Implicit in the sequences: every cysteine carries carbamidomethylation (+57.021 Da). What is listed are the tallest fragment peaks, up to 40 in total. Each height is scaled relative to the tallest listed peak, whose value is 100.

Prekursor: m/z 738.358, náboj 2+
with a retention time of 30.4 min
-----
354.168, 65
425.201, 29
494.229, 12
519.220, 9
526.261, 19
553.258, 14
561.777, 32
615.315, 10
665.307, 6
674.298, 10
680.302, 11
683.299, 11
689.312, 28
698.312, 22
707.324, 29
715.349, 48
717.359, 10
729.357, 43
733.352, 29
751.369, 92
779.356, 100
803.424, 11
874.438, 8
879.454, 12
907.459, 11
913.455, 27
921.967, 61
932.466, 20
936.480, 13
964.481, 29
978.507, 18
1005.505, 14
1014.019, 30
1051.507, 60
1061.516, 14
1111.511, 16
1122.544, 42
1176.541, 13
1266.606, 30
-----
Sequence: (pyro)-QLEASGRPESFSGK
Certainty: 90%
Modified residues: cyclisation to pyroglutamate on the N-terminus
Molecular formula: C63H98N18O23
Theoretical neutral mass: 1474.7052 Da
Bond coverage: 6 of 13
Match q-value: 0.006
Taxon: Arabidopsis thaliana
Neutral mass: 1474.701 Da
Order taken from the database: Q1-E3, P8-G13
What each peak is:
ion	m/z
b3	354.168
b4	425.201
b5-H2O	494.229
y10 2+	526.261
y11-NH3 2+	553.258
y11 2+	561.777
b13 2+	665.307
precursor-H2O 2+	729.357
y7-H2O	733.352
y7	751.369
y8	907.459
y9	964.481
y10	1051.507
y11	1122.544

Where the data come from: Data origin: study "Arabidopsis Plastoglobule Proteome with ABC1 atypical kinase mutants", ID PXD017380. Organism: Arabidopsis thaliana. Sample details: strain: Col-0; time: 2.5 weeks growth; medium: soil, 16 hour photoperiod. Peptides were generated by digestion with trypsin. Acquired on Q Exactive.